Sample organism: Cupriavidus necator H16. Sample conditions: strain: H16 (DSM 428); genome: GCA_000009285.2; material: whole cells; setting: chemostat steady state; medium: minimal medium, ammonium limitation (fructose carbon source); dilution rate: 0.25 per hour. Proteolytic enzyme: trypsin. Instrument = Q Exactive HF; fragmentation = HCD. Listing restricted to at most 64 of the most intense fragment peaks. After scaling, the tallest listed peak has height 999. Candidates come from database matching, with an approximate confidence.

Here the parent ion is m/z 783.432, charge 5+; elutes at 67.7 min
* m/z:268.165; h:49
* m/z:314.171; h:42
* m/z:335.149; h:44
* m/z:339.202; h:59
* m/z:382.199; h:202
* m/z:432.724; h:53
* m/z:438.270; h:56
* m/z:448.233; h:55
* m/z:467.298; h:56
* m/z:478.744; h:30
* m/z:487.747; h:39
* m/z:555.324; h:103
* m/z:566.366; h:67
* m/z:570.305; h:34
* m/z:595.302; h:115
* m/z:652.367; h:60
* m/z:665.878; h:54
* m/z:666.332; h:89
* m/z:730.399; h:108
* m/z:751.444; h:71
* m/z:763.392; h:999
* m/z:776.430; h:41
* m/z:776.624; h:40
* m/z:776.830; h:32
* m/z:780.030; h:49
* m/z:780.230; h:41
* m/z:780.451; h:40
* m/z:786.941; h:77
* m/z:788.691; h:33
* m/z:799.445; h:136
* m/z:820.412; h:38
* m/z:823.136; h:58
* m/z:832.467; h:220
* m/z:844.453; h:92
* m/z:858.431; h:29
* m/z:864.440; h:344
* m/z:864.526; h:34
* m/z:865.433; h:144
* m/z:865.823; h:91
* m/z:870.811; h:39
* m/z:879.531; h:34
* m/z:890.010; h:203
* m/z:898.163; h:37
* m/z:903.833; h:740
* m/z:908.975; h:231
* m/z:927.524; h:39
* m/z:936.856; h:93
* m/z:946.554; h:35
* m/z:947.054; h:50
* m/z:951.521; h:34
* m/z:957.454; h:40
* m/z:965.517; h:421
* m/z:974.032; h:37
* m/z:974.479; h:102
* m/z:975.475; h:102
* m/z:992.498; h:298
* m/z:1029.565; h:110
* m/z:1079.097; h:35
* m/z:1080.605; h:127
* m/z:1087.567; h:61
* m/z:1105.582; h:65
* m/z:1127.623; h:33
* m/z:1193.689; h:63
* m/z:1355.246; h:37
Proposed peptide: REIGVPVLTDIHEIDEIKPVAAVVDVLQTPAFLC[+57.0215]R
ID confidence: almost certain
Not ruled out: nothing close
Calculated mass: 3912.1183 Da; Share of listed intensity explained: 79%; Bond coverage: 23 of 34; From protein: 2-dehydro-3-deoxyphosphooctonate aldolase (kdsA, Q0KCE4); Residues: 81-115; Organism: Cupriavidus necator
Peak labels: 268.165 int PVA | 314.171 int VVD | 335.149 y2 | 339.202 int PVAA | 382.199 y6++ | 432.724 y7++ | 438.270 int PVAAV | 448.233 y3 | 487.747 y8-H2O++ | 555.324 b5 | 595.302 y4 | 665.878 b12++ | 730.399 b13++ | 751.444 b7 | 763.392 y6 | 780.030 p-NH3^5 | 780.230 p-NH3^5 iso1 | 786.941 b14++ | 799.445 b22+++ | 832.467 b23+++ | 844.453 b15++ | 864.440 y7 | 864.526 b8 | 903.833 b25+++ | 908.975 b16++ | 936.856 b26+++ | 965.517 b17++ | 974.479 y8-H2O | 975.475 y8-NH3 | 992.498 y8 | 1029.565 b18++ | 1080.605 b10 | 1087.567 y9-H2O | 1105.582 y9 | 1127.623 b20++ | 1193.689 b11 | 1355.246 b25++